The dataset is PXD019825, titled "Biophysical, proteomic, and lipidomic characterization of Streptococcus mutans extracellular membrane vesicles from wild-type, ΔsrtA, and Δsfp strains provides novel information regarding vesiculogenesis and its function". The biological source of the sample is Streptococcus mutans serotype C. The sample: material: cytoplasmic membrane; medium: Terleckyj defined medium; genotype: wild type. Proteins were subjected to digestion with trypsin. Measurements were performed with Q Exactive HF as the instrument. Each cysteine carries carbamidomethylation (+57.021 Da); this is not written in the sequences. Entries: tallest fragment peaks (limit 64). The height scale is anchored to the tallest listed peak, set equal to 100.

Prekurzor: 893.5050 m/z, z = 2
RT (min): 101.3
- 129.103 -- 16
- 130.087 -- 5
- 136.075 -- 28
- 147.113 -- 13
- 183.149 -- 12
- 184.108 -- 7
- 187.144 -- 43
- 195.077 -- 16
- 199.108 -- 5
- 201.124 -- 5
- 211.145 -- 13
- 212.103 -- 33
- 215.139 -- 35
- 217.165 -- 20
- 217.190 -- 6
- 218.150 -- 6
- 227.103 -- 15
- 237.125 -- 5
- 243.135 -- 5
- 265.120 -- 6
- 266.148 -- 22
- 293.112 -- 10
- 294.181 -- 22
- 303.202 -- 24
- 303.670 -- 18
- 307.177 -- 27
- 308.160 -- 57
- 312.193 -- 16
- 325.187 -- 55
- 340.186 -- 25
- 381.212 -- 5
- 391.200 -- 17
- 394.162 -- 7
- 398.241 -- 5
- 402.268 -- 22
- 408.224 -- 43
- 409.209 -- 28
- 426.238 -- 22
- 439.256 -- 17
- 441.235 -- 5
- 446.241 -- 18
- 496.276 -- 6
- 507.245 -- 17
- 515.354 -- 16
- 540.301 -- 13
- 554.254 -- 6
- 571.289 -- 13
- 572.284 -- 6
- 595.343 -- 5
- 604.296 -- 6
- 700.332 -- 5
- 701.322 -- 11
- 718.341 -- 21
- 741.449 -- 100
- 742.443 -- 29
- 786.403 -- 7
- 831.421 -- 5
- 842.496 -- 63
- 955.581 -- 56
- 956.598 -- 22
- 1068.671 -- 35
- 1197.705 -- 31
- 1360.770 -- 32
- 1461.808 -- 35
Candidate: NPLTYEIITPELVGVK
Confidence: near certain, 99%
Modified residues: none | Elemental formula: C83H136N18O25 | Mass error: +1.7 ppm | Matched intensity: 84% | Bonds covered: 12 of 15 | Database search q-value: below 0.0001 | From protein: 2-isopropylmalate synthase (leuA, A0AAX1K392) | Residues: 306-321 | Measured neutral mass: 1784.995 Da | Stretches of unproven order: N1-P2, P10-E11, G14-V15
Fragment annotation: y1-H2O at 129.103 | y1-NH3 at 130.087 | Imm-Y at 136.075 | y1 at 147.113 | int PL-CO at 183.149 | a2 at 184.108 | int LT-CO at 187.144 | b2-NH3 at 195.077 | int TP at 199.108 | int PL at 211.145 | b2 at 212.103 | int LT at 215.139 | int PE at 227.103 | int TY-CO at 237.125 | int EI at 243.135 | int TY at 265.120 | int YE at 293.112 | int PLT-H2O at 294.181 | y3 at 303.202 | b3-H2O at 307.177 | b3-NH3 at 308.160 | int PLT at 312.193 | b3 at 325.187 | int PEL at 340.186 | int TYE at 394.162 | a4 at 398.241 | y4 at 402.268 | b4-H2O at 408.224 | b4-NH3 at 409.209 | b4 at 426.238 | int PELV at 439.256 | int ITPE at 441.235 | int PELVG at 496.276 | int LTYE at 507.245 | y5 at 515.354 | b5-H2O at 571.289 | int PELVGV at 595.343 | int PLTYE at 604.296 | b6-H2O at 700.332 | b6 at 718.341 | y7 at 741.449 | b7 at 831.421 | y8 at 842.496 | y9 at 955.581 | y10 at 1068.671 | y11 at 1197.705 | y12 at 1360.770 | y13 at 1461.808